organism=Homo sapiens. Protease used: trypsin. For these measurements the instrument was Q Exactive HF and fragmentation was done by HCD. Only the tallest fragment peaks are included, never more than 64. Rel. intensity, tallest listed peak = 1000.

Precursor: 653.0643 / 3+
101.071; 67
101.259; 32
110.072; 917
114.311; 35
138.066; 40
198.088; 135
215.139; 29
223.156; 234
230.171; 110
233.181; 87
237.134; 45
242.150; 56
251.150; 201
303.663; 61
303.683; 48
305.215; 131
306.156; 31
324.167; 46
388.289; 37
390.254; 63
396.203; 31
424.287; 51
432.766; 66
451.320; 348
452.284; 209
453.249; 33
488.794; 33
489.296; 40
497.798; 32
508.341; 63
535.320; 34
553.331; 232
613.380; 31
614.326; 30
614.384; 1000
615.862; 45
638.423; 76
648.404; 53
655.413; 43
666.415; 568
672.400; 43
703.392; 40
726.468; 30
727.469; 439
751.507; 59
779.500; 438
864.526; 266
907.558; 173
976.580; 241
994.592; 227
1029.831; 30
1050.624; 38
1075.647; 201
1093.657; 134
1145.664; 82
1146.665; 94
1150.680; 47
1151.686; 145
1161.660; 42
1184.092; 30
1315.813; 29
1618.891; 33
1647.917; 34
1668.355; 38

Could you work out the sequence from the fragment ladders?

With m/z 653.0643 and charge 3+, the precursor has a neutral mass of 1956.171 Da.

y series, read from the C-terminus, beginning at water plus a proton (19.018):
y1 451.320: +432.302 = K(+304.21)
y2 614.384: +163.064 = Y
y3 727.469: +113.085 = L/I
y4 864.526: +137.057 = H
y 1050.624: +186.098 = a gap that fits W, or S + V (order open)
Step from the last y ion to MH+: 906.55 = a stretch that the mass alone does not identify

b series from the N-terminal end, starting value H+ (1.007):
b1 452.284: +451.277 = F with the terminal +304.21
b2 553.331: +101.047 = T
b3 666.415: +113.084 = L/I
b4 779.500: +113.085 = L/I
b5 907.558: +128.058 = Q
b6 994.592: +87.034 = S
b7 1093.657: +99.065 = V

(tmtpro)-FTLLQSVHIYK(tmtpro), calculated mass 1956.169 Da, is the peptide that was matched. Caveat: nothing in these steps tells L from I.

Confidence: 99%
Matched peaks:
- 451.320: y1
- 614.384: y2
- 727.469: y3
- 864.526: y4
- 432.766: y4++
- 1050.624: y6
- 452.284: b1
- 553.331: b2
- 666.415: b3
- 779.500: b4
- 907.558: b5
- 994.592: b6
- 1093.657: b7
- 615.862: b8++
- 672.400: b9++
- 1161.660: y7-NH3
- 535.320: b2-H2O
- 648.404: b3-H2O
- 976.580: b6-H2O
- 1075.647: b7-H2O
- 424.287: a1
- 638.423: a3
- 751.507: a4
- 215.139: TL internal
- 223.156: HI-CO internal
- 237.134: VH internal
- 242.150: LQ internal
- 251.150: HI internal
- 306.156: SVH-H2O internal
- 324.167: SVH internal
- 101.071: imm Q
- 110.072: imm H
- 305.215: cleaved tag